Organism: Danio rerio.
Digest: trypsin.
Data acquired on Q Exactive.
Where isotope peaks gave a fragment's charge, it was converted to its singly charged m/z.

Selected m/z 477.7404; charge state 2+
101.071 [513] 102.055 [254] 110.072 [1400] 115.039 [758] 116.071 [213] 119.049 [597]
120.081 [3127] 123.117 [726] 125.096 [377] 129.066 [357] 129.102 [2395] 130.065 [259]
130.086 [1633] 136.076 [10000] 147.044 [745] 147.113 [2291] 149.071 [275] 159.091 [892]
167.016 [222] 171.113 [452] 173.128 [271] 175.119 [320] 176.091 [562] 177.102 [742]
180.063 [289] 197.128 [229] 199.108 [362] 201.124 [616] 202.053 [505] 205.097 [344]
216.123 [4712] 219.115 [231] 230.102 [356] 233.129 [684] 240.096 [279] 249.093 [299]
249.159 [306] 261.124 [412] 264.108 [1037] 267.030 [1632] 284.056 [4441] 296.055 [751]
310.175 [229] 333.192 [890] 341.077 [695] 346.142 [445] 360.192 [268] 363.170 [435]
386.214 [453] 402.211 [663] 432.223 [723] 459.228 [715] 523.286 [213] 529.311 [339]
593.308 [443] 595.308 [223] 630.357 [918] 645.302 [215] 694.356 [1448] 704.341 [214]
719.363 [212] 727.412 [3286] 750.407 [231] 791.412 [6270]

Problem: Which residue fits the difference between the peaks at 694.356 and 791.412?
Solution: That is a gap of 97.056, so it matches proline (P) (residue mass 97.053).

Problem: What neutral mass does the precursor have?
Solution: Applying (m/z − 1.00728) × 2 yields 953.466 Da.

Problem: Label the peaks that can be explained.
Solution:
147.113  y(1)
333.192  y(2)
593.308  y(4)
694.356  y(5)
791.412  y(6)
261.124  b(2)
129.102  y(1)-H2O
130.086  y(1)-NH3
529.311  y(4)-CH4SO
630.357  y(5)-CH4SO
727.412  y(6)-CH4SO
233.129  a(2)
346.142  internal PTM[Oxidation]
459.228  internal PTM[Oxidation]L
645.302  internal PTM[Oxidation]LW
136.076  imm Y
159.091  imm W

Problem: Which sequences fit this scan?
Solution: YPTM[Oxidation]LWK
ID confidence: secure

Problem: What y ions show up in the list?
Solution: y1, y2, y4, y5 and y6.

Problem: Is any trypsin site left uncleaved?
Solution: It has none.

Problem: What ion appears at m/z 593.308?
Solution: The peak at m/z 593.308 is the ion y(4), which here means the last 4 residues (MLWK), charge 1+.